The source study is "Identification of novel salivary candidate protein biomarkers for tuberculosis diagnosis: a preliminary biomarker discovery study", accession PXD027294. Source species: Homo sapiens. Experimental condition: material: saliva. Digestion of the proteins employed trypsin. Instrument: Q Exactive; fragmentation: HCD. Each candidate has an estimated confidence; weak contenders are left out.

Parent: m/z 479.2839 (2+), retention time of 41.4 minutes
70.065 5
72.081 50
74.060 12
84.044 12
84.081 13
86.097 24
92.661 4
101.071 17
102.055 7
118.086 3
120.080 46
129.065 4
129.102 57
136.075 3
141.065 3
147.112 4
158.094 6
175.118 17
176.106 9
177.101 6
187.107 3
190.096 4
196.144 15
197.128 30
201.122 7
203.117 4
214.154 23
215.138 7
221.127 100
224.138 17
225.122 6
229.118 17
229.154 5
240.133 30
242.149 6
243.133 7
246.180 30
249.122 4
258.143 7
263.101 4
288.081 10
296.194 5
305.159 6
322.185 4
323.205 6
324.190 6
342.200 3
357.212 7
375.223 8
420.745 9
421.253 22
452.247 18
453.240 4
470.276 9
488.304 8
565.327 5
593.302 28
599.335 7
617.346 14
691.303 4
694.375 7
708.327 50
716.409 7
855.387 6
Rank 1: QLVEIEKV (99%)
Elemental formula: C43H76N10O14
Calculated monoisotopic mass: 956.5542 Da
Cleavages seen: 6 of 7
Measured neutral mass: 956.553 Da
Order taken from the database: Q1-L2
What each peak is:
  118.086 y1
  246.180 y2
  375.223 y3
  488.304 y4
  617.346 y5
  716.409 y6
  242.149 b2
  420.745 b7++
  229.154 y2-NH3
  357.212 y3-H2O
  599.335 y5-H2O
  224.138 b2-H2O
  225.122 b2-NH3
  323.205 b3-H2O
  324.190 b3-NH3
  452.247 b4-H2O
  453.240 b4-NH3
  565.327 b5-H2O
  694.375 b6-H2O
  101.071 a1
  214.154 a2
  470.276 precursor-H2O++
  342.200 internal LVE
  72.081 imm. V
  84.044 imm. E-H2O
  84.081 imm. K-NH3
  86.097 imm. L/I
  102.055 imm. E